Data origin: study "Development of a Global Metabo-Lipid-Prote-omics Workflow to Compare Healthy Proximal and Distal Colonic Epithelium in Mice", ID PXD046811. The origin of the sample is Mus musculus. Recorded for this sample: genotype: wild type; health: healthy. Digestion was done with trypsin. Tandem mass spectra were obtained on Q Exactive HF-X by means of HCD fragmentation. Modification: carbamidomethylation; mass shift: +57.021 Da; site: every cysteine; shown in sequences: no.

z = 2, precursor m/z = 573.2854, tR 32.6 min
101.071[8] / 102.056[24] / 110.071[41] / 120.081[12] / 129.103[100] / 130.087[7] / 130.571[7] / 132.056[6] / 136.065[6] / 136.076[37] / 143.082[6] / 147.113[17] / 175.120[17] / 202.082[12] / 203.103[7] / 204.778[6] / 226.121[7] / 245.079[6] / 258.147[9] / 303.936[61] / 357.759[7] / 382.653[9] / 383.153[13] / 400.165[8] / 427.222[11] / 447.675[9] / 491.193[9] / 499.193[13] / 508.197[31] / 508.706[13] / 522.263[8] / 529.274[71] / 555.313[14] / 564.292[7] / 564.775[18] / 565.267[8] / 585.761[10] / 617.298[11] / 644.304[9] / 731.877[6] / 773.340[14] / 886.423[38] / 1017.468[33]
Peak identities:
ion	m/z
y1+ +R	175.120
y4+ +PQE	529.274
y5+ +D	644.304
y6+ +E	773.340
y7+ +L	886.423
y8+ +M	1017.468
b5+	617.298
p-NH3++	564.775
immonium Q	101.071
immonium E	102.056
Ranking:
1) KMLEDPQER 0.99
Intensity explained: 32%
Protein: Probable ATP-dependent RNA helicase DDX23 (Ddx23, D3Z0M9)
Precursor neutral mass: 1144.556 Da